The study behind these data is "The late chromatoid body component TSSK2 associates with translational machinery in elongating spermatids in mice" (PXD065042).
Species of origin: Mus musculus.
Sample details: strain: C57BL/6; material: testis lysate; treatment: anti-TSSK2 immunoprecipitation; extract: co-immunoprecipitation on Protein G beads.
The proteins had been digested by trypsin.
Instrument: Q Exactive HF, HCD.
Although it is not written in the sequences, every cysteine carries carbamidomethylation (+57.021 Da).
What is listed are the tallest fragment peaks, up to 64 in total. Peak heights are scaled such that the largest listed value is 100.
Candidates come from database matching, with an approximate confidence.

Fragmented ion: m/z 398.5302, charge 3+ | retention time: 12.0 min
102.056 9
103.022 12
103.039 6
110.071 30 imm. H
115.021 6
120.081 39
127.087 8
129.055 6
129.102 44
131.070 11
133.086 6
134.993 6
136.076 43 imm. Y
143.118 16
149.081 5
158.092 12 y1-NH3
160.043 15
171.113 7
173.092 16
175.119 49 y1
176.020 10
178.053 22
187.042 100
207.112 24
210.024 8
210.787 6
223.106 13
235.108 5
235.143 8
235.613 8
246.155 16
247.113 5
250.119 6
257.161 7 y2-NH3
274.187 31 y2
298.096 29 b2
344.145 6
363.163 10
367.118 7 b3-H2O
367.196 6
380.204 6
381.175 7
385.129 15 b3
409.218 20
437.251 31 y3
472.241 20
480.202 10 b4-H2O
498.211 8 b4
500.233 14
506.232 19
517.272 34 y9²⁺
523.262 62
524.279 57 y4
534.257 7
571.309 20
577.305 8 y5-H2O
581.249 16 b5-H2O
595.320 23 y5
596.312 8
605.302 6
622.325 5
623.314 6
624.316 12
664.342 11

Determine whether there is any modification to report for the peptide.
No modifications to list.

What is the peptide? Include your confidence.
CHSLTASYVR (confidence 0.99)
Looks chimeric with: VKEDVVNYAR (3+), giving y2 246.155, y3 409.218, b4 472.241, y4 523.262, b5 571.309